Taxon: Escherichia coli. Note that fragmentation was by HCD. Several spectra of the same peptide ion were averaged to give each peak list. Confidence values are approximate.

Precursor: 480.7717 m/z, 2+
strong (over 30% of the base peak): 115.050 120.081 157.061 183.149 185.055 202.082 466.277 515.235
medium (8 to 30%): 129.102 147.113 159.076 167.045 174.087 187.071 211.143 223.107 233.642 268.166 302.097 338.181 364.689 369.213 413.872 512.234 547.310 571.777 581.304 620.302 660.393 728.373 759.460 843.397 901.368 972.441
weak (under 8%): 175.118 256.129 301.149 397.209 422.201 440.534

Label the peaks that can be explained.
147.113,y1
547.310,y5
660.393,y6
759.460,y7
202.082,b2
301.149,b3
129.102,y1-H2O
185.055,b2-NH3
397.209,b4-NH3
174.087,a2

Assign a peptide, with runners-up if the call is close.
- SNVIASLEK, probability 0.99

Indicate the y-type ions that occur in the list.
y1, y5, y6 and y7.

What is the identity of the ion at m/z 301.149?
Peak at m/z 301.149, assigned b3: the first 3 residues (SNV), charge 1+.

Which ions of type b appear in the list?
b2 and b3.